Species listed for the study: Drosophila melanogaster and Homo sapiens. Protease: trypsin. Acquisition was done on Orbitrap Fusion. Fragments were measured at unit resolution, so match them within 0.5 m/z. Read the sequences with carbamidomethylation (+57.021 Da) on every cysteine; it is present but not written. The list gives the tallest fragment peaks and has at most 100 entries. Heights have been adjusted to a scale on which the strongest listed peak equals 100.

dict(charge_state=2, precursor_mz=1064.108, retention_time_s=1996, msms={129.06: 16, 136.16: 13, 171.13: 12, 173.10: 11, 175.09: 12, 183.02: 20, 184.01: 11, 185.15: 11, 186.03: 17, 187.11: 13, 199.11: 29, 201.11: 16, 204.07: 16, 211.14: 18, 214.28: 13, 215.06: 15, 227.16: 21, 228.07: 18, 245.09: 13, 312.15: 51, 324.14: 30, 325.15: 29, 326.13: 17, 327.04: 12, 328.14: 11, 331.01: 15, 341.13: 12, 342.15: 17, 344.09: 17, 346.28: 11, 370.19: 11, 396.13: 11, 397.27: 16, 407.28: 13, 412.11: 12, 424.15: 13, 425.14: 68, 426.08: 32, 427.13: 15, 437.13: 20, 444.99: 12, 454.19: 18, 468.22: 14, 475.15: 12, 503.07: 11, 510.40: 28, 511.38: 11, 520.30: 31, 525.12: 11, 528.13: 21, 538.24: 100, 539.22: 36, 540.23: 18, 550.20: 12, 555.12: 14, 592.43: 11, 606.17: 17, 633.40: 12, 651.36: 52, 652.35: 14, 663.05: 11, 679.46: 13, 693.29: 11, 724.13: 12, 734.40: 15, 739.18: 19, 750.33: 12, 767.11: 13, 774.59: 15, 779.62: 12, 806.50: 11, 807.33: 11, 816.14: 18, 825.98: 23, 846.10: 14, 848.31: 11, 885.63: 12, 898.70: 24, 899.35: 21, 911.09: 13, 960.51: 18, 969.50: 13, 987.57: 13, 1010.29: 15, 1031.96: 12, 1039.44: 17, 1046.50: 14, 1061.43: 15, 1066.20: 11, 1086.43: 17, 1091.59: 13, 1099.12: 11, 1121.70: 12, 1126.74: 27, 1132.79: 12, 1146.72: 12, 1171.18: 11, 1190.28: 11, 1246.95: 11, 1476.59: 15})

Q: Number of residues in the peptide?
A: It contains 20 residues.

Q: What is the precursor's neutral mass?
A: Using (m/z − 1.00728) × 2, the mass is 2126.201 Da.

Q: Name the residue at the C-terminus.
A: Lysine, i.e. K.

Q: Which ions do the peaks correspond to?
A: 693.29 -> y6, 806.50 -> y7 +I, 1476.59 -> y14, 199.11 -> b2 +TP, 312.15 -> b3 +I, 425.14 -> b4 +I, 538.24 -> b5 +I, 651.36 -> b6 +I, 1121.70 -> b11, 129.06 -> y1-H2O, 407.28 -> b4-H2O, 520.30 -> b5-H2O, 633.40 -> b6-H2O, 171.13 -> a2, 397.27 -> a4, 539.22 -> b5 M+1, 652.35 -> b6 M+1

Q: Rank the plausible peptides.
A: TPIIIIPSANTSLITM(+15.99)LNAK (99%)

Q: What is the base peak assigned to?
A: Peak m/z 538.24 -> b5: the first 5 residues (TPIII), charge 1+.

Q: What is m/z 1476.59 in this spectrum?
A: m/z 1476.59 is y14: the last 14 residues (PSANTSLITMLNAK), charge 1+.

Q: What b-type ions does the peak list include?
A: b2, b3, b4, b5, b6 and b11.

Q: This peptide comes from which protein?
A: Hyrax (hyx, Q9VHI1, Drosophila melanogaster), residues 378 to 397.